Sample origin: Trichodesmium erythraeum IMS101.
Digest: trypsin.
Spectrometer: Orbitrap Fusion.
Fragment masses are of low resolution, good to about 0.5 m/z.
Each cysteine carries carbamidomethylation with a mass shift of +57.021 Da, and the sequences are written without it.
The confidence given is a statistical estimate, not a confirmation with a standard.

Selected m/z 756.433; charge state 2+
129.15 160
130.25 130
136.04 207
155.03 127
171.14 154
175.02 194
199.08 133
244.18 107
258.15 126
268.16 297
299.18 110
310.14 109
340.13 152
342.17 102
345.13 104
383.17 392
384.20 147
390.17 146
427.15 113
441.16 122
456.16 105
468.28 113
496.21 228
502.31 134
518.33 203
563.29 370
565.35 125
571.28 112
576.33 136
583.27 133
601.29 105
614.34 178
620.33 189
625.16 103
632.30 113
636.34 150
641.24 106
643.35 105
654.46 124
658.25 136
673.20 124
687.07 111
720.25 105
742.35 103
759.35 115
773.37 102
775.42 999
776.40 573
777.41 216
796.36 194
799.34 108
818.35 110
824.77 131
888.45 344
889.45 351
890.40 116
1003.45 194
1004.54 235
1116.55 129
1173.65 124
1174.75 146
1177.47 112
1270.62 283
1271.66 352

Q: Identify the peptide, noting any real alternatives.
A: KLPGLDIPDFLQR
Reliability: very strong, 99%

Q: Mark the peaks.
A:
175.02 y1+
563.29 y4+
775.42 y6+
888.45 y7+
1003.45 y8+
502.31 y8++
1116.55 y9+
1173.65 y10+
1270.62 y11+
776.40 y6+ M+1